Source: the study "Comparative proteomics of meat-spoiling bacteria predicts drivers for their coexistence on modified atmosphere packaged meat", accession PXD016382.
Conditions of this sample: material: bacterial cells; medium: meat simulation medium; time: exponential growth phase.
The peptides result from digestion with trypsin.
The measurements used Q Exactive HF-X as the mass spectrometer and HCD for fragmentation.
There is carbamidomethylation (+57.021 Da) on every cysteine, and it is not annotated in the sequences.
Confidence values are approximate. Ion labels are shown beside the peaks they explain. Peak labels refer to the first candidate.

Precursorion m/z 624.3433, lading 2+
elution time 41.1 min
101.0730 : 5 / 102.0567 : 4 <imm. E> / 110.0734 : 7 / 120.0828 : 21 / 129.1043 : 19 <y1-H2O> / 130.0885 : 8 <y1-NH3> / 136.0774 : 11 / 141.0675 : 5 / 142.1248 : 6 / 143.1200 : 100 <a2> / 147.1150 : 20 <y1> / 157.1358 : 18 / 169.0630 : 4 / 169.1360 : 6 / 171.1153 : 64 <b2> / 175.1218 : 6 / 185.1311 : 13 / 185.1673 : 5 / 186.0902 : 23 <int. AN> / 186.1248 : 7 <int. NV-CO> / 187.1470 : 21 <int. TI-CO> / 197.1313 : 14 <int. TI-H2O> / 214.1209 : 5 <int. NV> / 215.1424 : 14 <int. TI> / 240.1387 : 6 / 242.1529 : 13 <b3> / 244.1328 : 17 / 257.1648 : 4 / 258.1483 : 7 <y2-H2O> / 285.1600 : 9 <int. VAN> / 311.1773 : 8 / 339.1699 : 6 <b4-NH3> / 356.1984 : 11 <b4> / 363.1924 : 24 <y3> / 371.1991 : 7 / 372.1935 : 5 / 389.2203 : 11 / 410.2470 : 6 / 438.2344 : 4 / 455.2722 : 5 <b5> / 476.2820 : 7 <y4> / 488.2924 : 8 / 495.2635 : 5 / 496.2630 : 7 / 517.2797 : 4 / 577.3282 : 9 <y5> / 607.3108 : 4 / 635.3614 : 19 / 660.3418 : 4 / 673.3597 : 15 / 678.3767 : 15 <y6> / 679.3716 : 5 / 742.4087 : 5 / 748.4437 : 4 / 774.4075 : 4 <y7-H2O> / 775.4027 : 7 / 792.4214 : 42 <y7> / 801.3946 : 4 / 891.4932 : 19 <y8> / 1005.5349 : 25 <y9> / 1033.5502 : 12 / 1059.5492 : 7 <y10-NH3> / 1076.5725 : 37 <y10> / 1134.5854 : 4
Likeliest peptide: AVANVNTTISEK with an M+1 precursor (probable, 90%)
PTMs: none
Molecular formula: C52H91N15O20
Theoretical neutral mass: 1245.6565 Da
Order not shown by the fragments: A1-V2, S10-E11